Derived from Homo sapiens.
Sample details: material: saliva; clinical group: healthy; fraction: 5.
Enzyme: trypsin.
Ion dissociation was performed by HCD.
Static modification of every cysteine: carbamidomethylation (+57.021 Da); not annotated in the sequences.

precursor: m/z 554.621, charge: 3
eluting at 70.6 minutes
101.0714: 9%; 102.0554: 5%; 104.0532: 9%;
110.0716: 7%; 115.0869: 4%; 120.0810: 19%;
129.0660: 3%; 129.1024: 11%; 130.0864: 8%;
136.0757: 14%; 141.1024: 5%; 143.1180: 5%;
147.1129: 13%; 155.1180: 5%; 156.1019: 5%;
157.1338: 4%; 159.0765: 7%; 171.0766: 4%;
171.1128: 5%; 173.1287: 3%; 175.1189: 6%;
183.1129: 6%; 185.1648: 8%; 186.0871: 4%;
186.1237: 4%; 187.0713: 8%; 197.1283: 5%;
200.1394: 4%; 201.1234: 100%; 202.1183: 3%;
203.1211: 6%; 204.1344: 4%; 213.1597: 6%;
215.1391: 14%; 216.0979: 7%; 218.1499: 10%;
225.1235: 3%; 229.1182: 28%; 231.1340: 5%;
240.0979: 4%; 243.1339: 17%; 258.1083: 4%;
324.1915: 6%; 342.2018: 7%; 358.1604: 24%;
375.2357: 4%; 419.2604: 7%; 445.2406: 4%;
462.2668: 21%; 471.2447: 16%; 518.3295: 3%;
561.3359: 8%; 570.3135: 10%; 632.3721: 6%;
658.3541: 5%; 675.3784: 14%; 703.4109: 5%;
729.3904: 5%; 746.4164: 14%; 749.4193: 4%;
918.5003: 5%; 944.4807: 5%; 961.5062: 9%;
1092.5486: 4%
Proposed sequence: DIELVMSQANVSR[Deamidated]AK 99%
Modified residues: citrullination on R13
Matched intensity: 70%
Organism: Homo sapiens
Neutral mass: 1660.841 Da
Stretches of unproven order: D1-I2, S7-Q8
Peak identities: 147.1129 is y1; 218.1499 is y2; 375.2357 is y3; 462.2668 is y4; 561.3359 is y5; 675.3784 is y6; 746.4164 is y7; 961.5062 is y9; 1092.5486 is y10; 229.1182 is b2; 358.1604 is b3; 471.2447 is b4; 570.3135 is b5; 129.1024 is y1-H2O; 130.0864 is y1-NH3; 200.1394 is y2-H2O; 445.2406 is y4-NH3; 658.3541 is y6-NH3; 729.3904 is y7-NH3; 944.4807 is y9-NH3; 201.1234 is a2; 185.1648 is LV-CO internal; 186.0871 is AN internal; 213.1597 is LV internal; 215.1391 is IE-CO internal; 216.0979 is SQ internal; 225.1235 is IE-H2O internal; 243.1339 is IE internal; 324.1915 is ELV-H2O internal; 342.2018 is ELV internal; 101.0714 is imm. Q; 102.0554 is imm. E; 104.0532 is imm. M